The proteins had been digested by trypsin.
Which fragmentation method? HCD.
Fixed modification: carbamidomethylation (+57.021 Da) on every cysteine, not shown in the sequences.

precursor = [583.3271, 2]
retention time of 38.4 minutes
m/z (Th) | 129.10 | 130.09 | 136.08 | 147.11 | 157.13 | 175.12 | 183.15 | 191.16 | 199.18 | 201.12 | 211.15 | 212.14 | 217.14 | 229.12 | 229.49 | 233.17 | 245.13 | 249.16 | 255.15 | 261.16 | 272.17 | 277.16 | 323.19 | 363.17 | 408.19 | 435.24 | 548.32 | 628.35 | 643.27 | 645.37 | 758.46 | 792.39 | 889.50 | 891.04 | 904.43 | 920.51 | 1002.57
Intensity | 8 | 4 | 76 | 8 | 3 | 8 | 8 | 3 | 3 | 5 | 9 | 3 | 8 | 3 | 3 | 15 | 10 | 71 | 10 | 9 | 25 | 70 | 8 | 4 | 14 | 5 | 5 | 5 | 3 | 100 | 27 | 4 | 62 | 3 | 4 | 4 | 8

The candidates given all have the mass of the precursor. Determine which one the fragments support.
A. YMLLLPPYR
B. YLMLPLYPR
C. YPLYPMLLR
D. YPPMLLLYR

(B)

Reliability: 99%
Labelled peaks:
m/z 645.37: y5
m/z 136.08: imm. Y
m/z 249.16: a2
m/z 277.16: b2
m/z 889.50: y7
m/z 758.46: y6
m/z 272.17: y2
m/z 408.19: b3
m/z 245.13: int. LM
m/z 255.15: y2-NH3
m/z 211.15: int. LP
m/z 1002.57: y8
m/z 175.12: y1
m/z 323.19: y5^2
m/z 217.14: int. LM-CO
m/z 183.15: int. LP-CO
m/z 548.32: y4
m/z 628.35: y5-NH3
m/z 435.24: y3